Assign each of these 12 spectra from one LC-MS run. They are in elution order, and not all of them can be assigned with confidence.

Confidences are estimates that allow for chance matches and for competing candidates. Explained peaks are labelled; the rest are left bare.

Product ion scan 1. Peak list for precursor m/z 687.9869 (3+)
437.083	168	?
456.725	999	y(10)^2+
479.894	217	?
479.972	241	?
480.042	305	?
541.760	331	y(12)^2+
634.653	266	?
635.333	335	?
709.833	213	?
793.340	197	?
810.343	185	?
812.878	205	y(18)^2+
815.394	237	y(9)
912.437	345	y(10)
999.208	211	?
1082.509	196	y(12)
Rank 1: GLP[Oxidation]GPP[Oxidation]GSNGNP[Oxidation]GPP[Oxidation]GSSGPP[Oxidation]GK (0.30)

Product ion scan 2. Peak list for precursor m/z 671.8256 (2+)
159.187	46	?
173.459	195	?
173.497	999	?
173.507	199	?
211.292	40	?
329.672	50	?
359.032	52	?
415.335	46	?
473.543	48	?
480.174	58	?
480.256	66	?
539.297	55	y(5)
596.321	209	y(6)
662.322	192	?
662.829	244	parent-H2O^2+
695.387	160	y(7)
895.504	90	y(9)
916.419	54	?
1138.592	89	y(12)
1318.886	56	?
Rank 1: GM[Oxidation]DGASIVGPP[Oxidation]GPR (0.35)

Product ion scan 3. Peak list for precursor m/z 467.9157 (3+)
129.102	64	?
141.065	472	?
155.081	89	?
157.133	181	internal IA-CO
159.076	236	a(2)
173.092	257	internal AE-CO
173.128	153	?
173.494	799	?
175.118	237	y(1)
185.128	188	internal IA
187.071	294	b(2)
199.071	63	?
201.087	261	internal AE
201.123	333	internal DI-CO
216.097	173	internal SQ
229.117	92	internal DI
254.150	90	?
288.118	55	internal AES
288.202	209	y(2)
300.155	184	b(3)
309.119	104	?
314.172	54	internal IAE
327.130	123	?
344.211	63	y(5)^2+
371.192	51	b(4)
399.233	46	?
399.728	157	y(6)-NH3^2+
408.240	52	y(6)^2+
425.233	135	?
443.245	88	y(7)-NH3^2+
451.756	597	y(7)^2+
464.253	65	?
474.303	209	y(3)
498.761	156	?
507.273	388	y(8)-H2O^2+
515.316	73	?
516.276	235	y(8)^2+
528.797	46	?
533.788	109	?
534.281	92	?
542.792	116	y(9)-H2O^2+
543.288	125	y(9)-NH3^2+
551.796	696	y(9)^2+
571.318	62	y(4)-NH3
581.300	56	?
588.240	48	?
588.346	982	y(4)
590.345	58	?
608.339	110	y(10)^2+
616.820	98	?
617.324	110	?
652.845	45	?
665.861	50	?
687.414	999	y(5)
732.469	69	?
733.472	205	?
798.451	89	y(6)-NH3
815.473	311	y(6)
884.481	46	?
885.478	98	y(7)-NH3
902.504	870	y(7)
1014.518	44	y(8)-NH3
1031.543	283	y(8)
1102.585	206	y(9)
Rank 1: ADIAESQVNK[Carboxymethyl]LR (0.75)

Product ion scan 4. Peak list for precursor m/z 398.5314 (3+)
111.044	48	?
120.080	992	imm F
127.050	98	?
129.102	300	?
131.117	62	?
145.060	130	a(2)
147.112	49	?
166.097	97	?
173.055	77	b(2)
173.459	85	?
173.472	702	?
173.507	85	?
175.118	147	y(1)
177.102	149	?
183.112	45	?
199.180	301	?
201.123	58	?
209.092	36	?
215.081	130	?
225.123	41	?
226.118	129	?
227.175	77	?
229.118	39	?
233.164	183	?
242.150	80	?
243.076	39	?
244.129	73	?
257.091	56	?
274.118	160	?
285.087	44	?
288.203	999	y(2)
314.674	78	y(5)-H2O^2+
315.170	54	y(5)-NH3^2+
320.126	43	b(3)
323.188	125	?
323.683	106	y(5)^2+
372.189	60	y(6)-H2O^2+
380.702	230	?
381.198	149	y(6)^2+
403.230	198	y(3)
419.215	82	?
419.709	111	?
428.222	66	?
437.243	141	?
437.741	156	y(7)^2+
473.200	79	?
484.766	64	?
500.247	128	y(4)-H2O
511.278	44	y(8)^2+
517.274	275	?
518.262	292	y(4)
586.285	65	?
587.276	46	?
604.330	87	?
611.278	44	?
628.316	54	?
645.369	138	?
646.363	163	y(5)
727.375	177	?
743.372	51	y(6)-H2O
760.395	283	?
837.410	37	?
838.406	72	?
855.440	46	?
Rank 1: DGFIDKN[Deamidated]DLR (0.98)
Bonds covered: 8 of 9 | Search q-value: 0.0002

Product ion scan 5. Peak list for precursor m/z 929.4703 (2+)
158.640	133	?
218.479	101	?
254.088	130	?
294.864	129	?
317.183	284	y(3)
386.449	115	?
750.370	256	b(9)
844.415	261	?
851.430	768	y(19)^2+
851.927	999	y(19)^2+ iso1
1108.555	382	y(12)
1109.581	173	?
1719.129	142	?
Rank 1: VGPP[Oxidation]GPTGAP[Oxidation]GPAGPLGEP[Oxidation]GK (0.30)

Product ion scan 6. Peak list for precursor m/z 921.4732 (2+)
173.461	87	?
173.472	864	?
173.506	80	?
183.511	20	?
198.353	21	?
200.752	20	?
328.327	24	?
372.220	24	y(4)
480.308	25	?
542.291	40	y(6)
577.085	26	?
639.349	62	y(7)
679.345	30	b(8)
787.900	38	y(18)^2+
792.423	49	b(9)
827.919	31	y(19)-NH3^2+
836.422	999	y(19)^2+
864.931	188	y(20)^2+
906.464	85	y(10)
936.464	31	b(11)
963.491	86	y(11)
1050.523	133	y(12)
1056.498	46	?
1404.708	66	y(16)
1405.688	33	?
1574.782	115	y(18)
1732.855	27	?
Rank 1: IGPP[Oxidation]GPSGISGPP[Oxidation]GPP[Oxidation]GPAGK (0.70)

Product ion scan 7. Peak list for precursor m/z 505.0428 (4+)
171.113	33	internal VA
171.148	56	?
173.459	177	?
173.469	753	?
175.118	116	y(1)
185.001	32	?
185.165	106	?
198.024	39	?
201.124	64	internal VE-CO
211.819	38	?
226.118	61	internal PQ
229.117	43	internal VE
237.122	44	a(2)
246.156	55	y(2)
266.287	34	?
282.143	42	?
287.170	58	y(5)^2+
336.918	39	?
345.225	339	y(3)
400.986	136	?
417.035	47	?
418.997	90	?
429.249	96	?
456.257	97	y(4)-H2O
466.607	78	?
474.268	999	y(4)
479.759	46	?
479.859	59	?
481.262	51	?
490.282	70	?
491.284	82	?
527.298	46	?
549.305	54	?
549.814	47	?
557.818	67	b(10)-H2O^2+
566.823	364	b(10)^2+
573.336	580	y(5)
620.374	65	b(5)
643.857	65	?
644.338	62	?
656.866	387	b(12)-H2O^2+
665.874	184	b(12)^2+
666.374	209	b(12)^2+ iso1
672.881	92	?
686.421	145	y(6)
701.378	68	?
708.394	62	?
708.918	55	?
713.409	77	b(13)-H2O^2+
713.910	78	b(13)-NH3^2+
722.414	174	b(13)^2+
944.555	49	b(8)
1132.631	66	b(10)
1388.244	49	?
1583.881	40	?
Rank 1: YTKKVPQVSTPTLVEVAR with an M+1 precursor (0.99)
Bonds covered: 9 of 17 | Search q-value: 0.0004

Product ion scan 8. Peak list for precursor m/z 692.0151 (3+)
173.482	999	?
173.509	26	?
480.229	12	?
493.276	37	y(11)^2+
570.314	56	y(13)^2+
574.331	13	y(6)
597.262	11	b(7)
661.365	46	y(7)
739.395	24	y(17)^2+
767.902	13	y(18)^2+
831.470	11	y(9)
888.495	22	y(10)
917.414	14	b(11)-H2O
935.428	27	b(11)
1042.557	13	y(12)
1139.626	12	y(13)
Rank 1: GSP[Oxidation]GPQGPP[Oxidation]GAPGPGGISGITGAR (0.35)

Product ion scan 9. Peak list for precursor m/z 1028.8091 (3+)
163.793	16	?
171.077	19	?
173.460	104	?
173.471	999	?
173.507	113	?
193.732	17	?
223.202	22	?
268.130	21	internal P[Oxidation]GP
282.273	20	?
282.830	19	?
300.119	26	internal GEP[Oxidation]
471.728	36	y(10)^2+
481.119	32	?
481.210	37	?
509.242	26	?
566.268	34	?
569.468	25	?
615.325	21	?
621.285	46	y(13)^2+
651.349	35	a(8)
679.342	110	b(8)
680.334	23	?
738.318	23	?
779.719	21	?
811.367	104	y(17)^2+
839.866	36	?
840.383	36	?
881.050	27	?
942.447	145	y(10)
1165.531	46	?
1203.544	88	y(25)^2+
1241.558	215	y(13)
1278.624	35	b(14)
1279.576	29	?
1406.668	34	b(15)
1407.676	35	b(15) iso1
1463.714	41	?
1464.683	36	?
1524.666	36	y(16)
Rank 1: GLP[Oxidation]GPP[Oxidation]GAP[Oxidation]GPQGFQGPPGEP[Oxidation]GEPGASGPM[Oxidation]GPR (0.25) or GLP[Oxidation]GP[Oxidation]PGAP[Oxidation]GPQGFQGPPGEP[Oxidation]GEP[Oxidation]GASGPMGPR (0.10)

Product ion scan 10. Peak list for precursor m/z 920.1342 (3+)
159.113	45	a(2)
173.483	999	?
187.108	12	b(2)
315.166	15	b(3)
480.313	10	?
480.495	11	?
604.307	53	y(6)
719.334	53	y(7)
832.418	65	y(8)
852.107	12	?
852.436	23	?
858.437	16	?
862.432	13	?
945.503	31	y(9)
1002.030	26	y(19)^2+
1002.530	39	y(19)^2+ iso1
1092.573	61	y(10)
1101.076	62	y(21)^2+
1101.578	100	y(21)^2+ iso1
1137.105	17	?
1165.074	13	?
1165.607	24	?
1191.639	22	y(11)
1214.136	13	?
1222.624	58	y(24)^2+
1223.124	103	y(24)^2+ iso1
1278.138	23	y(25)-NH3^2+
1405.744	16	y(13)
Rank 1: SVQN[Deamidated]GAPTPVSGEKDVVFLIDGSEGVR (0.40)

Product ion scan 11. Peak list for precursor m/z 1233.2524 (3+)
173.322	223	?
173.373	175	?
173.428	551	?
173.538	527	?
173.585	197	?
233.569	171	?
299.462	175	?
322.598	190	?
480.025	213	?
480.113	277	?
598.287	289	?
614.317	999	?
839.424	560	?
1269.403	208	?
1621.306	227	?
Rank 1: unidentified

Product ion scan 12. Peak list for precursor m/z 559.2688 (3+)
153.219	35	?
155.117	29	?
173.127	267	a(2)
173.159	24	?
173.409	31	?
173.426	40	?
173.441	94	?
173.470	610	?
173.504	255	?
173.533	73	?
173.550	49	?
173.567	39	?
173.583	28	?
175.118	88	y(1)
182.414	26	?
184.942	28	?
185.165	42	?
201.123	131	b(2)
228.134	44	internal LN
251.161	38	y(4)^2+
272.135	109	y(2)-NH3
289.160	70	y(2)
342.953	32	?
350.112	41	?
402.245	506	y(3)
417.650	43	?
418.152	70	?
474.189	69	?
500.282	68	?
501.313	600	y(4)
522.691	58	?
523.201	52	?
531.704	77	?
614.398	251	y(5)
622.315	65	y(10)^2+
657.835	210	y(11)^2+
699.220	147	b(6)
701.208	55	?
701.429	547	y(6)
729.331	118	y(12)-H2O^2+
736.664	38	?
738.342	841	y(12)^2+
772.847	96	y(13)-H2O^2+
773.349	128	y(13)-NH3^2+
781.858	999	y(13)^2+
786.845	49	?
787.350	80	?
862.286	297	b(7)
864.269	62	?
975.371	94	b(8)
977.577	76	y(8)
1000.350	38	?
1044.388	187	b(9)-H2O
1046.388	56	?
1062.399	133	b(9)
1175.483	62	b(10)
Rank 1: LSC[Carboxymethyl]AEDYLSLVLNR and a sodium ion in place of a proton (+21.982 Da), position not fixed by the fragments (0.90)

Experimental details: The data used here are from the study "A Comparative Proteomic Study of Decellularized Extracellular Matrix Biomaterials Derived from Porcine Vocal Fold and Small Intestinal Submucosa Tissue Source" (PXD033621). Sample organism: Sus scrofa. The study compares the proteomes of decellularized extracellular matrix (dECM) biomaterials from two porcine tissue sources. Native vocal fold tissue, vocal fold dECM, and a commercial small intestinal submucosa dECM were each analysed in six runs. Digestion: trypsin. The instrument in this experiment was Orbitrap Fusion.